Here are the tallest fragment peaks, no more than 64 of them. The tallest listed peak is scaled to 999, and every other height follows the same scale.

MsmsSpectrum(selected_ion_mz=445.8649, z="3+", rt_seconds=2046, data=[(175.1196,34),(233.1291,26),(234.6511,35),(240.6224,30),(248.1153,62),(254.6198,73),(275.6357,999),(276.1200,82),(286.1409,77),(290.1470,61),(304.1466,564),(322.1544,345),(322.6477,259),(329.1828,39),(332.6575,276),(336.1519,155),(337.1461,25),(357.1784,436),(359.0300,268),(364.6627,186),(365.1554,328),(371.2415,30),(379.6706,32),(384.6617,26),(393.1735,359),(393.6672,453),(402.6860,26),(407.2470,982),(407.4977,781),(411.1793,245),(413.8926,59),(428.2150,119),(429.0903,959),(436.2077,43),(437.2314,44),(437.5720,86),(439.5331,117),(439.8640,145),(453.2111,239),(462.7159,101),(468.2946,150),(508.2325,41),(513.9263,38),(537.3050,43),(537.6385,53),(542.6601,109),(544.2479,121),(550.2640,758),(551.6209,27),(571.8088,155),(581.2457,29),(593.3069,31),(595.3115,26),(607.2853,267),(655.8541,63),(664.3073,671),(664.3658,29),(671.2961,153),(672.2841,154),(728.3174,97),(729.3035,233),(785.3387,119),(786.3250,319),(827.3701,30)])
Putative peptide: (pyro)-QHYPYGGPYDR
Est. probability: 99%
Mods: cyclisation to pyroglutamate on the N-terminus
Formula: C62H78N16O18
Theoretical neutral mass: 1334.5680 Da
Explained intensity: 45%
Precursor neutral mass: 1334.573 Da
Residues the ladder does not order: Q1-H2
Labelled peaks: y1 at 175.1196; y4^2 at 275.6357; y2 at 290.1470; y5^2 at 304.1466; y6^2 at 332.6575; b6^2 at 365.1554; b7-H2O^2 at 384.6617; b7^2 at 393.6672; precursor-H2O^3 at 439.8640; y3 at 453.2111; y8^2 at 462.7159; y9^2 at 544.2479; y4 at 550.2640; y5 at 607.2853; y6 at 664.3073; b5 at 672.2841; b6 at 729.3035; b7 at 786.3250; y7 at 827.3701

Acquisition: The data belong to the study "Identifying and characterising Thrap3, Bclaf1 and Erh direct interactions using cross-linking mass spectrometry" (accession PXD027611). Species sampled: Mus musculus. Conditions of this sample: strain: mouse embryonic stem cells; material: nuclear extract; treatment: DSSO cross-linking; extract: anti-ARID1A immunoprecipitation, high-pH reversed-phase fractionated. The protease here was trypsin. Mass spectrometer Orbitrap Fusion Lumos, fragmentation CID.